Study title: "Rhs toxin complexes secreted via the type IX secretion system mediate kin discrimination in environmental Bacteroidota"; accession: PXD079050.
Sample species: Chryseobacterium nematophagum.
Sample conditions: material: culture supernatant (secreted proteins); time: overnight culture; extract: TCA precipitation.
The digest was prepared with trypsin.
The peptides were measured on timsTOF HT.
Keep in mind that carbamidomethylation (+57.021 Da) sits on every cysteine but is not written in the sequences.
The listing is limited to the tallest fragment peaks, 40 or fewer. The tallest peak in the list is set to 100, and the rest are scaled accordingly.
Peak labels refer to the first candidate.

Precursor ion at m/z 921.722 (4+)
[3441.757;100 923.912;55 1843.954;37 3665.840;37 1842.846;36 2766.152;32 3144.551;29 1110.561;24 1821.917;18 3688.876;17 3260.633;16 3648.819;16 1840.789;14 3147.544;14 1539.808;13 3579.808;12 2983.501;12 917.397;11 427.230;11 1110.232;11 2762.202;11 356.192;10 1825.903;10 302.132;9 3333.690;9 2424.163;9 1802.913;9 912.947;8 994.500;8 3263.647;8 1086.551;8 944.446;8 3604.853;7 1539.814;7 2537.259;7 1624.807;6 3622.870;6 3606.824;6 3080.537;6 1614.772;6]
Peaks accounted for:
mz,ion
3441.757,y29
3144.551,y26
1110.561,y28³⁺ 13C
427.230,b4
1110.232,y28³⁺
356.192,b3
2424.163,y20
994.500,y25³⁺
1086.551,y27³⁺
2537.259,y21
1624.807,y13
3080.537,y26-CH4SO
Plausible peptides:
* NQLAIYGIHHLGDEEIQKYAVEM[+15.9949]LKDQEQVR, fairly confident
Modifications: oxidation on M23
Matched intensity: 34%
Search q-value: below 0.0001
Protein match: Trigger factor (D1631_06480, A0A3M7LB21)
Taxon: Chryseobacterium nematophagum
Measured neutral mass: 3682.859 Da
Order taken from the database: N1-Q2, G7-H10, G12-K18, Y19-R31